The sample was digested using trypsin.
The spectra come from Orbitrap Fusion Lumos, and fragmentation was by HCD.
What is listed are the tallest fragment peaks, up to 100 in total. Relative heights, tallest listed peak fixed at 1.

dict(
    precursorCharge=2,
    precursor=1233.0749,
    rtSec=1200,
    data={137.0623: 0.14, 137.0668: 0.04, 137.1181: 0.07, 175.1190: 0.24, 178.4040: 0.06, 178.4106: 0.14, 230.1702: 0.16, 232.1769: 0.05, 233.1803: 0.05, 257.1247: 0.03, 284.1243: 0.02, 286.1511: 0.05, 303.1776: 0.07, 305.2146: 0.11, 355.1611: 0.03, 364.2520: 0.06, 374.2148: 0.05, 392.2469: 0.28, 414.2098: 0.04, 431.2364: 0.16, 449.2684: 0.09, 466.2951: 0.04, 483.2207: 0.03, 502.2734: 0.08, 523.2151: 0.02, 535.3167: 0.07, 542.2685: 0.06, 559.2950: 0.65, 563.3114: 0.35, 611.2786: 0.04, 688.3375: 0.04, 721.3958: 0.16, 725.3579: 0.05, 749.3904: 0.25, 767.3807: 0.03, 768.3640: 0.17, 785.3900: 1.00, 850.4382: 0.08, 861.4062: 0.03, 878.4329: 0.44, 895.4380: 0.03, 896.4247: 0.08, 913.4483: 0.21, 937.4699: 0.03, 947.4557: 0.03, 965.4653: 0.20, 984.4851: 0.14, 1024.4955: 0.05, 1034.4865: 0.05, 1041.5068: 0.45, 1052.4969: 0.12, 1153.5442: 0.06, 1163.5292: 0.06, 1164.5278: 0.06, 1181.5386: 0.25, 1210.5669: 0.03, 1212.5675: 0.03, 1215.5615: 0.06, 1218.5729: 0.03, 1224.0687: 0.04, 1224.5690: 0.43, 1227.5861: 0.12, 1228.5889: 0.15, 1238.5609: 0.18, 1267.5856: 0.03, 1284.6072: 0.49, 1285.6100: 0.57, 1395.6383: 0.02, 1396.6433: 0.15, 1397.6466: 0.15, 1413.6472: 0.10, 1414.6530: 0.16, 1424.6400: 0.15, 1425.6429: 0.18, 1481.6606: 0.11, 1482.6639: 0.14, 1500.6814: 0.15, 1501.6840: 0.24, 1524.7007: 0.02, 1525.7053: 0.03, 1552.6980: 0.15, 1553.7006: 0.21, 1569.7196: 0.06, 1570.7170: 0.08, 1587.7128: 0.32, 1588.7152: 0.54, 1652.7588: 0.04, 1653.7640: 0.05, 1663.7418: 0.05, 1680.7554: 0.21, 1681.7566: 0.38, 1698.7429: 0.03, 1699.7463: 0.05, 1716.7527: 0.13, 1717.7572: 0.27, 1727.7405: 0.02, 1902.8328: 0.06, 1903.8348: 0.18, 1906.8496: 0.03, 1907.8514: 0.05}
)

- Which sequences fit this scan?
  [TMTpro]-SGNWESSEGWGAQPEGAGAQR
Conf.: firm, 99%

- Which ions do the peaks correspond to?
  175.1190 -> y1+, 303.1776 -> y2+, 374.2148 -> y3+, 431.2364 -> y4+, 502.2734 -> y5+, 559.2950 -> y6+, 688.3375 -> y7+, 785.3900 -> y8+, 913.4483 -> y9+, 984.4851 -> y10+, 1041.5068 -> y11+, 1227.5861 -> y12+, 1284.6072 -> y13+, 1413.6472 -> y14+, 1500.6814 -> y15+, 1587.7128 -> y16+, 1716.7527 -> y17+, 1902.8328 -> y18+, 392.2469 -> b1+, 449.2684 -> b2+, 563.3114 -> b3+, 749.3904 -> b4+, 878.4329 -> b5+, 965.4653 -> b6+, 1052.4969 -> b7+, 1181.5386 -> b8+, 1238.5609 -> b9+, 1424.6400 -> b10+, 1481.6606 -> b11+, 1552.6980 -> b12+, 1680.7554 -> b13+, 1906.8496 -> b15+, 286.1511 -> y2-NH3+, 414.2098 -> y4-NH3+, 542.2685 -> y6-NH3+, 767.3807 -> y8-H2O+, 768.3640 -> y8-NH3+, 895.4380 -> y9-H2O+, 896.4247 -> y9-NH3+, 1210.5669 -> y12-NH3+, 1267.5856 -> y13-NH3+, 1395.6383 -> y14-H2O+, 1482.6639 -> y15-H2O+, 1698.7429 -> y17-H2O+, 861.4062 -> b5-NH3+, 947.4557 -> b6-H2O+, 1034.4865 -> b7-H2O+, 1163.5292 -> b8-H2O+, 1663.7418 -> b13-NH3+, 364.2520 -> a1+, 535.3167 -> a3+, 721.3958 -> a4+, 850.4382 -> a5+, 937.4699 -> a6+, 1024.4955 -> a7+, 1153.5442 -> a8+, 1396.6433 -> a10+, 1524.7007 -> a12+, 1652.7588 -> a13+, 1224.0687 -> precursor-H2O++, 1224.5690 -> precursor-NH3++, 257.1247 -> GAQ internal, 284.1243 -> PEG internal, 355.1611 -> QPE internal, 483.2207 -> PEGAGA internal, 305.2146 -> intact tag, 1164.5278 -> b8-H2O+ isotope, 1228.5889 -> y12+ isotope, 1285.6100 -> y13+ isotope, 1397.6466 -> a10+ isotope, 1414.6530 -> y14+ isotope, 1425.6429 -> b10+ isotope, 1501.6840 -> y15+ isotope, 1525.7053 -> a12+ isotope, 1553.7006 -> b12+ isotope, 1588.7152 -> y16+ isotope, 1653.7640 -> a13+ isotope, 1681.7566 -> b13+ isotope, 1699.7463 -> y17-H2O+ isotope, 1907.8514 -> b15+ isotope

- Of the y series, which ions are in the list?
  y1, y2, y3, y4, y5, y6, y7, y8, y9, y10, y11, y12, y13, y14, y15, y16, y17 and y18.